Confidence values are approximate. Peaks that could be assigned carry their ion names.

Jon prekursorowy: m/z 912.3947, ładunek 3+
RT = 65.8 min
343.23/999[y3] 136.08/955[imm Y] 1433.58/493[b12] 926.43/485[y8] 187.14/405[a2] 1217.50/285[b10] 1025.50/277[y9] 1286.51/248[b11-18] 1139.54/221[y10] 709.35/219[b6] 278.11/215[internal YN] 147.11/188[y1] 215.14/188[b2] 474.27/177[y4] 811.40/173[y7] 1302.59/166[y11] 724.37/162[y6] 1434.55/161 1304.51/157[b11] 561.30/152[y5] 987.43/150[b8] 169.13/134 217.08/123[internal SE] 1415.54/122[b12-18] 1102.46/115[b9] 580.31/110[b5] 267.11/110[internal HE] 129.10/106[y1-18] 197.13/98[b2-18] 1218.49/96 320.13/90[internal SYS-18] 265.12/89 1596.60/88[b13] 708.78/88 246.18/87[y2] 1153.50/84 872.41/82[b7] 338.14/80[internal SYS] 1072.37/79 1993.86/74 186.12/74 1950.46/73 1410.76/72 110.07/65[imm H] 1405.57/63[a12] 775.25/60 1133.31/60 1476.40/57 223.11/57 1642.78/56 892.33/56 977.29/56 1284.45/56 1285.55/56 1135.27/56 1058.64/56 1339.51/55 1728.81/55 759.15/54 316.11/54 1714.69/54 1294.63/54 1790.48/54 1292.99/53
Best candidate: TLLDHEYDDDSEYNVDSYSMPVK (very high, 99%)
Modified residues: none
Formula: C118H171N27O46S
Calculated mass: 2734.1592 Da
Explained intensity: 79%
Backbone bonds with an ion: 19 of 22
Organism: Homo sapiens
Observed mass: 2734.162 Da
Stretches of unproven order: T1-L2, L3-H5

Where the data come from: Source organism: Homo sapiens. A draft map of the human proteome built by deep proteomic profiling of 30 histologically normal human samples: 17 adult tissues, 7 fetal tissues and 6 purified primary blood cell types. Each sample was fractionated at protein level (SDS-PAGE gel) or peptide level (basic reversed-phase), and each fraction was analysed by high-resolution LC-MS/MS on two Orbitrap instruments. The sample: clinical group: histologically normal; time: adult; material: spinal cord; extract: basic reversed-phase peptide fractionation; method: basic reversed-phase fractionation, LTQ Orbitrap Elite; fraction: 01. The peptides result from digestion with trypsin. The peptide ions were fragmented by HCD.